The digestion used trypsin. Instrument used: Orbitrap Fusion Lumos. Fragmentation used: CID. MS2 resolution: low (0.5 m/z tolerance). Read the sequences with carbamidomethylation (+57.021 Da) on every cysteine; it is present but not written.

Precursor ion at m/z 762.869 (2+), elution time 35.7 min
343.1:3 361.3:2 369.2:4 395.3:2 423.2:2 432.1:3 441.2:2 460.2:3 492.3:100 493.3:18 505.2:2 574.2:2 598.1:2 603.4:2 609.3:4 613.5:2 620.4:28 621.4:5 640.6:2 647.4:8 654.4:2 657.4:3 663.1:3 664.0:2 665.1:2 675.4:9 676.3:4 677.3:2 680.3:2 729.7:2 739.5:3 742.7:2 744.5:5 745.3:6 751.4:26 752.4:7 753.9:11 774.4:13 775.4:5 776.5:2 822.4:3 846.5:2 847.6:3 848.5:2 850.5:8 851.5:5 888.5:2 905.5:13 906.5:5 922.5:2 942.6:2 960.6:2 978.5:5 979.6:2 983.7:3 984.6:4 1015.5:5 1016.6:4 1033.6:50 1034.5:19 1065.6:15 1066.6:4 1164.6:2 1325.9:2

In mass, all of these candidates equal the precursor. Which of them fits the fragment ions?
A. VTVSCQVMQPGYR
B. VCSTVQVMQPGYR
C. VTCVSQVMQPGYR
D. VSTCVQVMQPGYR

C, VTCVSQVMQPGYR. Matched b and y ions: 12 for A, 10 for B, 15 for C and 10 for D.

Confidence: 99%
Peak identities: 343.1 (b3-H2O+); 361.3 (b3+); 395.3 (y3+); 460.2 (b4+); 492.3 (y4+); 493.3 (y4+ 13C); 620.4 (y5+); 621.4 (y5+ 13C); 647.4 (a6+); 657.4 (b6-H2O+); 663.1 (y11++); 675.4 (b6+); 676.3 (b6+ 13C); 751.4 (y6+); 752.4 (y6+ 13C); 753.9 (precursor-H2O++); 774.4 (b7+); 775.4 (b7+ 13C); 850.5 (y7+); 851.5 (y7+ 13C); 905.5 (b8+); 906.5 (b8+ 13C); 978.5 (y8+); 979.6 (y8+ 13C); 1015.5 (b9-H2O+); 1033.6 (b9+); 1034.5 (b9+ 13C); 1065.6 (y9+); 1066.6 (y9+ 13C)